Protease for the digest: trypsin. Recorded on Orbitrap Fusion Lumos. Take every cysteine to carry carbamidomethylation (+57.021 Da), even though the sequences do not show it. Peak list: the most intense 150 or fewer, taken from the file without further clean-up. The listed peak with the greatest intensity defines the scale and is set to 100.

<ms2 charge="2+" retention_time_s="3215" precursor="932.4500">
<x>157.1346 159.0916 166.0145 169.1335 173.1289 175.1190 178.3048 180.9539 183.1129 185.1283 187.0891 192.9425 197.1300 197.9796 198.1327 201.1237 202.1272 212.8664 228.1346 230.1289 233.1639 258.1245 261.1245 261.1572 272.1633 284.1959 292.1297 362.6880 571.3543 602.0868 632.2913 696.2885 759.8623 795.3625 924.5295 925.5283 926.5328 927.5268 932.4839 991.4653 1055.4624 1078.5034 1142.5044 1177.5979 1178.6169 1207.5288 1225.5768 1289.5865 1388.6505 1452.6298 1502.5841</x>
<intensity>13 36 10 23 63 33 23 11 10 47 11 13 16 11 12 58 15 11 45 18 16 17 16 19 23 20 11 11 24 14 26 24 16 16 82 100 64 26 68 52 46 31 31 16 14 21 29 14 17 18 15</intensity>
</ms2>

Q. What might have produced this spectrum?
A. ALVQYFSPYVSADM[+15.9949]EK [0.99]

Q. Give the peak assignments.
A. 157.1346 is a2; 185.1283 is b2; 284.1959 is b3; 632.2913 is y6-CH4SO; 696.2885 is y6; 795.3625 is y7; 1055.4624 is y9; 1078.5034 is y10-CH4SO; 1142.5044 is y10; 1225.5768 is y11-CH4SO; 1289.5865 is y11; 1452.6298 is y12

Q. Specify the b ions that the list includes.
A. b2 and b3.

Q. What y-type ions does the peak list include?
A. y6, y7, y9, y10, y11 and y12.

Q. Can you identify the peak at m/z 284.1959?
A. mz=284.1959; ion=b3; description=the first 3 residues (ALV), charge 1+

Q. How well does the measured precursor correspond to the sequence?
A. m/z (calc) = 932.4453; error = +5.0 ppm.